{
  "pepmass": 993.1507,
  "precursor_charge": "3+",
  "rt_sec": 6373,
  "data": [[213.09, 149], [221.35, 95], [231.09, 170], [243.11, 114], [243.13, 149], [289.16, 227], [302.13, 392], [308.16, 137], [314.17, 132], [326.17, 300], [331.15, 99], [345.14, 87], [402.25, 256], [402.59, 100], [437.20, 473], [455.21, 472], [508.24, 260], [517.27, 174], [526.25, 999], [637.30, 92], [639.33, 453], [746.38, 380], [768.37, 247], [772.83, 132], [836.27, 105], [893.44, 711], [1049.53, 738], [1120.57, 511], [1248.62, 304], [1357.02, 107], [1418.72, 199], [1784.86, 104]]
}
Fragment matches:
* 213.09 = internal-TE-18
* 231.09 = internal-TE
* 243.11 = internal-NQ
* 243.13 = internal-IE
* 289.16 = y2
* 302.13 = internal-TEA
* 308.16 = b3-18
* 314.17 = internal-EAI
* 326.17 = b3
* 345.14 = internal-TQD
* 402.25 = y3
* 437.20 = b4-18
* 455.21 = b4
* 508.24 = b5-18
* 517.27 = y4
* 526.25 = b5
* 639.33 = b6
* 746.38 = y6
* 768.37 = b7
* 893.44 = y7
* 1049.53 = y9
* 1120.57 = y10
* 1248.62 = y11
* 1418.72 = y13
Rank 1: [Gln->pyro-Glu]-QLTEAIEALNQSDYGLQAGVFTQDINR
Confidence in the match: firm, 99%
Not ruled out: n/a
Mods: cyclisation to pyroglutamate on the N-terminus | Bonds covered: 14 of 26 | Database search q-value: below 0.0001 | Stretches of unproven order: Q1-T3, A8-Y14, G15-L16, G19-V20, T22-Q23, N26-R27

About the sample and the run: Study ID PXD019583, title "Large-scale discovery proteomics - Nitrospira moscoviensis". The sample material stems from Nitrospira moscoviensis. Experimental condition: run type: fraction series; strain: M-1; genome: NZ_CP011801.1; material: cells; medium: NOB mineral salts medium with nitrite; setting: membrane bioreactor, steady state; extract: soluble protein fraction, high pH reversed-phase fractionated; fraction: high pH fraction 6. Proteolysis: trypsin. The peptides were measured on Q Exactive.